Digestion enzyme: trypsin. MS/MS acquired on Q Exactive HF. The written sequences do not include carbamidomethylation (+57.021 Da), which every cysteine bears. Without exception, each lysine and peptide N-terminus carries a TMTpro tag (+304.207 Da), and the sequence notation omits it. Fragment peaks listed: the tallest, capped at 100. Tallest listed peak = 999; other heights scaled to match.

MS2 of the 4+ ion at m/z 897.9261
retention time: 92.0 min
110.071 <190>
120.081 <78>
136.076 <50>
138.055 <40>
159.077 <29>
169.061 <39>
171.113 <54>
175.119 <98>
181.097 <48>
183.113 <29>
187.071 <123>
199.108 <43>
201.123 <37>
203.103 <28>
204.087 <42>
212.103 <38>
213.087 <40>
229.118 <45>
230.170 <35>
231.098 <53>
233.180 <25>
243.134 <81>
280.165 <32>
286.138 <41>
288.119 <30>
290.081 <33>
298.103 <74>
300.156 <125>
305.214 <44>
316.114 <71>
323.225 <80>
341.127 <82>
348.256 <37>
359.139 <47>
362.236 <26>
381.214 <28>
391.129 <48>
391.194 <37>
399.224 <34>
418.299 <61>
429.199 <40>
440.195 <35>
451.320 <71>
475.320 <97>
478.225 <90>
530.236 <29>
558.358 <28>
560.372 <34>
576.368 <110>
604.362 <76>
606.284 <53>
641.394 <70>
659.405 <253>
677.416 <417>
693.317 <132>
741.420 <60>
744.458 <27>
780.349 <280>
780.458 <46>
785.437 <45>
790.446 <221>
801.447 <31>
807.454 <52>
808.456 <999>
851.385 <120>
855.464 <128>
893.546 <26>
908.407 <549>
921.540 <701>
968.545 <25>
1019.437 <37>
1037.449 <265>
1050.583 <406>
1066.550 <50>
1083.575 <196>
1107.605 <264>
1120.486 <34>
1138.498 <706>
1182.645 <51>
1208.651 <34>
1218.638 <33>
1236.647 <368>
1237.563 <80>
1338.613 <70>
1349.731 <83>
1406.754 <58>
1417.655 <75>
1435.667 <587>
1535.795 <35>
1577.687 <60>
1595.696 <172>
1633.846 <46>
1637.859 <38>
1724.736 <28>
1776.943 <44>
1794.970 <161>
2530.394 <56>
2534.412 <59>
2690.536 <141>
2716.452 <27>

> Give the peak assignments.
175.119 [y1 +R], 391.194 [y3 +SE], 478.225 [y4 +S], 606.284 [y5 +Q], 693.317 [y6 +S], 780.349 [y7 +S], 851.385 [y8 +A], 908.407 [y9 +G], 1037.449 [y10 +E], 1138.498 [y11 +T], 1237.563 [y12 +V], 1338.613 [y13 +T], 1435.667 [y14 +P], 1595.696 [y15 +C], 1724.736 [y16 +E], 1120.486 [y21^2+], 362.236 [b1 +G], 475.320 [b2 +I], 576.368 [b3 +T], 677.416 [b4 +T], 808.456 [b5 +M], 921.540 [b6 +I], 1050.583 [b7 +E], 1107.605 [b8 +G], 1236.647 [b9 +E], 1349.731 [b10 +L], 1406.754 [b11 +G], 1535.795 [b12 +E], 1019.437 [y10-H2O], 1417.655 [y14-H2O], 1577.687 [y15-H2O], 558.358 [b3-H2O], 659.405 [b4-H2O], 790.446 [b5-H2O], 1218.638 [b9-H2O], 780.458 [a5], 893.546 [a6], 1208.651 [a9], 159.077 [AS internal], 169.061 [EG-H2O internal], 171.113 [LG internal], 181.097 [PT-H2O internal], 183.113 [TV-H2O internal], 187.071 [EG internal], 199.108 [PT internal], 201.123 [TV internal], 203.103 [TT internal], 213.087 [ET-H2O internal], 229.118 [EV internal], 231.098 [ET internal], 243.134 [IE internal], 286.138 [GEV internal], 288.119 [TEG internal], 290.081 [EC internal], 298.103 [EGE-H2O internal], 300.156 [IEG internal], 316.114 [EGE internal], 341.127 [CPT-H2O internal], 359.139 [CPT internal], 391.129 [TEC internal], 399.224 [LGEV internal], 429.199 [IEGE internal], 305.214 [whole tag]

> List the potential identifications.
GITTMIEGELGEVETECPTVTEGASSQSSER (99%)

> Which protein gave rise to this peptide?
Protein MON2 homolog (Mon2, D3ZCG3), residues 497 to 527 (shared; other genes: 1).